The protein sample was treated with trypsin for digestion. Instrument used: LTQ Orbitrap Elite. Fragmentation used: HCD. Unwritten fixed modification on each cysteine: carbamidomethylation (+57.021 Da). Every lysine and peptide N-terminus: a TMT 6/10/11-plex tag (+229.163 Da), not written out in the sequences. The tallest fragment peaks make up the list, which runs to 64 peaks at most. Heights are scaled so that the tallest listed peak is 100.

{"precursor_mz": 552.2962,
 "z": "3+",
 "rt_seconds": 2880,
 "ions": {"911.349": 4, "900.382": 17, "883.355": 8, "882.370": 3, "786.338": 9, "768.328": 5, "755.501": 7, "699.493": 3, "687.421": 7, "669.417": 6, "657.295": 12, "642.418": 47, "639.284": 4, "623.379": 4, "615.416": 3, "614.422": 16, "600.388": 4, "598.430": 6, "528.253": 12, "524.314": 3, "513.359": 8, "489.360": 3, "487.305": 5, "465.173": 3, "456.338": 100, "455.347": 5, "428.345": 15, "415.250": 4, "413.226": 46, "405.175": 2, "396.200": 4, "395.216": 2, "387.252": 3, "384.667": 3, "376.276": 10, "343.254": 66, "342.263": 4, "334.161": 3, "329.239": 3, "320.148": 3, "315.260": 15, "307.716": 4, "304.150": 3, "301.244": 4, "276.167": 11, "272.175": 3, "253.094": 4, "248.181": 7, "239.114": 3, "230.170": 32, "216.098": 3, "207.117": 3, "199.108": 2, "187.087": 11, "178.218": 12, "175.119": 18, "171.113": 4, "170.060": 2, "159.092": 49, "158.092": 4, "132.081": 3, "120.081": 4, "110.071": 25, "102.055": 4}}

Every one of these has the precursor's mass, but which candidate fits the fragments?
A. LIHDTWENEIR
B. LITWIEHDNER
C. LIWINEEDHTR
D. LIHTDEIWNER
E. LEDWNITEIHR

Which one? C, LIWINEEDHTR. For the b and y ions, the match counts are 3 for A, 3 for B, 12 for C, 3 for D and 2 for E.

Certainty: 0.99
Labelled peaks: 456.34 [b2]; 343.25 [b1]; 159.09 [imm. W]; 642.42 [b3]; 413.23 [y3]; 230.17 [tag ion]; 110.07 [imm. H]; 175.12 [y1]; 900.38 [y7]; 614.42 [a3]; 428.35 [a2]; 315.26 [a1]; 657.30 [y5]; 528.25 [y4]; 276.17 [y2]; 786.34 [y6]; 883.36 [y7-NH3]; 755.50 [b4]; 768.33 [y6-H2O]; 102.06 [imm. E]; 639.28 [y5-H2O]; 253.09 [int(DH)]; 158.09 [y1-NH3]; 396.20 [y3-NH3]; 239.11 [int(HT)]; 882.37 [y7-H2O]; 384.67 [y6-H2O^2]; 207.12 [y3^2]; 320.15 [y5-H2O^2]; 395.22 [y3-H2O]